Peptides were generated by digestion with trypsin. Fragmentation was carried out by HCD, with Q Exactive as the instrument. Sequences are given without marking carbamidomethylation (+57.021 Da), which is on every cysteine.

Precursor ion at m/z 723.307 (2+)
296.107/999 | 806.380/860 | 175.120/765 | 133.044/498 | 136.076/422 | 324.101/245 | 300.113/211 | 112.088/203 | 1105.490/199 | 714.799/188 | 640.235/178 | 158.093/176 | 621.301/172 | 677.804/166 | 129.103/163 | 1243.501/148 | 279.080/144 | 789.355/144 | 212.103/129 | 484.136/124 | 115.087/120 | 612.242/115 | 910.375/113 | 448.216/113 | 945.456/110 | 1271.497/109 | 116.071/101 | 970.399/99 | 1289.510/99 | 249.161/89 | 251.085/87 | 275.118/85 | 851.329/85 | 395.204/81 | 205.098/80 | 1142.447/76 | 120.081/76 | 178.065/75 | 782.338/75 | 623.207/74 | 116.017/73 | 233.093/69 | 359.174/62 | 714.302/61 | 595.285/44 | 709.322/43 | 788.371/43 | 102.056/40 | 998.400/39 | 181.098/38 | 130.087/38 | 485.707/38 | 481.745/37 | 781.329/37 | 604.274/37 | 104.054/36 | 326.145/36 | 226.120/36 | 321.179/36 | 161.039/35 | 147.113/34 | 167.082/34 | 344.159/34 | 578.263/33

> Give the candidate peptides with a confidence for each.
{"CYCRPNFSGER": 0.99}

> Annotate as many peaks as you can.
175.120: y1+ | 448.216: y4+ | 595.285: y5+ | 709.322: y6+ | 806.380: y7+ | 481.745: y8++ | 324.101: b2+ | 484.136: b3+ | 640.235: b4+ | 851.329: b6+ | 998.400: b7+ | 1142.447: b9+ | 1271.497: b10+ | 158.093: y1-NH3+ | 344.159: y3-NH3+ | 578.263: y5-NH3+ | 788.371: y7-H2O+ | 789.355: y7-NH3+ | 945.456: y8-NH3+ | 1105.490: y9-NH3+ | 623.207: b4-NH3+ | 133.044: a1+ | 296.107: a2+ | 612.242: a4+ | 970.399: a7+ | 1243.501: a10+ | 714.302: parent-H2O++ | 714.799: parent-NH3++ | 212.103: internal PN | 359.174: internal PNF | 102.056: immonium E | 112.088: immonium R-NH3 | 120.081: immonium F | 136.076: immonium Y

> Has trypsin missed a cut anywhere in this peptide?
No.

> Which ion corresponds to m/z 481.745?
m/z 481.745 is assigned as y8++, that is, the last 8 residues (RPNFSGER), charge 2+.